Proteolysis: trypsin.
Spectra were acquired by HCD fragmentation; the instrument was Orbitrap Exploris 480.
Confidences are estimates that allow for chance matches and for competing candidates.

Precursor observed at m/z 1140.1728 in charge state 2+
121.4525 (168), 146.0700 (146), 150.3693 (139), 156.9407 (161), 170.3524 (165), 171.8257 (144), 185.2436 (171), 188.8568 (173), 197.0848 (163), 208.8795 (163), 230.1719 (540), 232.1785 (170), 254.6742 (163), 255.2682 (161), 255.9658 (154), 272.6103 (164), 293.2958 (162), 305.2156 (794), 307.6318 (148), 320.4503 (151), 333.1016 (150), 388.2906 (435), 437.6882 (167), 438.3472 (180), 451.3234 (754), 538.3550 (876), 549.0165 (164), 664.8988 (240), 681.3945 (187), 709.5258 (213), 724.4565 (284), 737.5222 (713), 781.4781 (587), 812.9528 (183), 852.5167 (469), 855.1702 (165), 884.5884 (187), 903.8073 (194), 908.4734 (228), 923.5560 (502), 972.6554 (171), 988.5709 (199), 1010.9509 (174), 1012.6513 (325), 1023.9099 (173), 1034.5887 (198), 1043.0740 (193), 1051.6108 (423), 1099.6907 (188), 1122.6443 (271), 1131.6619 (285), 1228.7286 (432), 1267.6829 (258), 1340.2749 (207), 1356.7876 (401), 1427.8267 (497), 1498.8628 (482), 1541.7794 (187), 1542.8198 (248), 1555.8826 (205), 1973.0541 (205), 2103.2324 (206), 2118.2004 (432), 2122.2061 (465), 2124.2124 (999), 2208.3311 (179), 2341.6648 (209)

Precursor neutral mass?
From (m/z − 1.00728) × 2 we get 2278.331 Da.

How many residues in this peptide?
Residues: 13.

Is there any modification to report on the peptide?
Yes, this peptide carries a TMTpro tag on the N-terminus, a TMTpro tag on K1 and a TMTpro tag on K13.

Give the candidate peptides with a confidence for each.
(+304.21)-K(+304.21)FQSEQAAGSVSK(+304.21)
Est. probability: 99%

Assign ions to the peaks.
451.32 → y1
538.36 → y2
724.46 → y4
781.48 → y5
852.52 → y6
923.56 → y7
1051.61 → y8
1267.68 → y10
1542.82 → y12
737.52 → b1
884.59 → b2
1012.65 → b3
1099.69 → b4
1228.73 → b5
1356.79 → b6
1427.83 → b7
1498.86 → b8
1555.88 → b9
1034.59 → y8-NH3
812.95 → b10-H2O 2+
709.53 → a1
1131.66 → precursor-NH3 2+
305.22 → tag ion

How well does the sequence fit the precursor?
Theoretical m/z 1140.1624; mass error +9.1 ppm.

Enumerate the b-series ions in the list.
b1, b2, b3, b4, b5, b6, b7, b8 and b9.

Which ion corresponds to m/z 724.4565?
Identity of m/z 724.4565: y4 - the last 4 residues (SVSK), charge 1+.

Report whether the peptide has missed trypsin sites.
The enzyme failed to cut after K1, giving a count of 1.